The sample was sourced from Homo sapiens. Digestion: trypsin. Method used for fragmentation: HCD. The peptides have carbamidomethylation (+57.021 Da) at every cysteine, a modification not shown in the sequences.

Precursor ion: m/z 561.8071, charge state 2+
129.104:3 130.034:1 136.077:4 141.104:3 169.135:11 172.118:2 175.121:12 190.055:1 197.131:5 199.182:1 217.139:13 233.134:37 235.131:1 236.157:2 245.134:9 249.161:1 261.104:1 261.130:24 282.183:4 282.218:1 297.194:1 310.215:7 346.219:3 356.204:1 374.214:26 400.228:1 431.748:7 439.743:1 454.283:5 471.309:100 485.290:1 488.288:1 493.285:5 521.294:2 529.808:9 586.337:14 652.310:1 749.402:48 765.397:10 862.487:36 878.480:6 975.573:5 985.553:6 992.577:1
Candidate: M(ox)LIYDPAKR (very high)
Calculated mass: 1121.5903 Da
Precursor mass error: +8.3 ppm
Share of listed intensity explained: 80%
From protein: Cyclin-dependent kinase 1 (CDK1, P06493)
Protein positions: 267-275
Protein's organism: Homo sapiens
Neutral mass: 1121.600 Da
Ion assignments:
129.104 3 ?
130.034 1 ?
136.077 4 imm. Y
141.104 3 ?
169.135 11 ?
172.118 2 ?
175.121 12 y1
190.055 1 ?
197.131 5 b2-64
199.182 1 ?
217.139 13 ?
233.134 37 a2
235.131 1 ?
236.157 2 y4(2+)
245.134 9 ?
249.161 1 ?
261.104 1 ?
261.130 24 b2
282.183 4 ?
282.218 1 ?
297.194 1 internal PAK
310.215 7 b3-64
346.219 3 a3
356.204 1 b3-18
374.214 26 b3
400.228 1 ?
431.748 7 y7(2+)
439.743 1 ?
454.283 5 y4-17
471.309 100 y4
485.290 1 ?
488.288 1 y8(2+)
493.285 5 ?
521.294 2 ?
529.808 9 prec-64(2+)
586.337 14 y5
652.310 1 b5
749.402 48 y6
765.397 10 ?
862.487 36 y7
878.480 6 ?
975.573 5 y8
985.553 6 ?
992.577 1 ?